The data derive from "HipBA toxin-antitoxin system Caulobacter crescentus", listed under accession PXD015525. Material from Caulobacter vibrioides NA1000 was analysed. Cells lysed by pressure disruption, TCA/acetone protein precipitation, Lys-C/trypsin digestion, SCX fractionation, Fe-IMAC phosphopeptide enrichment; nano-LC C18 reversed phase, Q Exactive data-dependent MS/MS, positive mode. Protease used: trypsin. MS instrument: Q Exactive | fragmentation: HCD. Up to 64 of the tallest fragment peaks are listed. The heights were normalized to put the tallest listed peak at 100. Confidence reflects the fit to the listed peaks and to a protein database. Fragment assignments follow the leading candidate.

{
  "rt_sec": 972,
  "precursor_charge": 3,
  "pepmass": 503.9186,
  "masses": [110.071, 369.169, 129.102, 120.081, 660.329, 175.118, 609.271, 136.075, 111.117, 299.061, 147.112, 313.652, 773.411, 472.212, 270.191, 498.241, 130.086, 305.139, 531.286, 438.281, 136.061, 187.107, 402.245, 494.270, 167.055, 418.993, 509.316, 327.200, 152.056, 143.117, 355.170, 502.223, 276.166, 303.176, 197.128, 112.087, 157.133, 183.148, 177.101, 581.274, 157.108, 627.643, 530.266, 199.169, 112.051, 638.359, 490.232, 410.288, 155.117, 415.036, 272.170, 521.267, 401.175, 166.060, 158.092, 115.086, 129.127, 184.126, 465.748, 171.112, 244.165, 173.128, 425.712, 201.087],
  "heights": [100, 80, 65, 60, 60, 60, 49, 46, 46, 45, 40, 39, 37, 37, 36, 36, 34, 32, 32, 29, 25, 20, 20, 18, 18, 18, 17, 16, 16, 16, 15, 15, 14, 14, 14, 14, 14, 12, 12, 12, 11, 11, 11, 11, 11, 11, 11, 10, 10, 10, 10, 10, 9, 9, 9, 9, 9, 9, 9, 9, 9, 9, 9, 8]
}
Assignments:
| m/z | ion |
|---|---|
| 175.118 | y1 |
| 303.176 | y3 |
| 402.245 | y4 |
| 531.286 | y5 |
| 660.329 | y6 |
| 773.411 | y7 |
| 472.212 | b4 |
| 609.271 | b5 |
| 305.139 | b5++ |
| 369.169 | b6++ |
| 425.712 | b7++ |
| 490.232 | b8++ |
| 158.092 | y1-NH3 |
| 157.108 | a1 |
| 581.274 | a5 |
| 498.241 | parent-NH3+++ |
| 110.071 | imm H |
| 112.087 | imm R-NH3 |
What it could be: {"(+27.99)-RSAEHQIEEVGAR": "85%", "RS(+27.99)AEHQIEEVGAR": "5%"}
Calculated monoisotopic mass: 1508.7332 Da
Precursor error: +0.5 ppm
Matched intensity: 41%
Backbone bonds with an ion: 8 of 12
Observed mass: 1508.734 Da
Order not fixed by the main ion series: R1-E4, G11-A12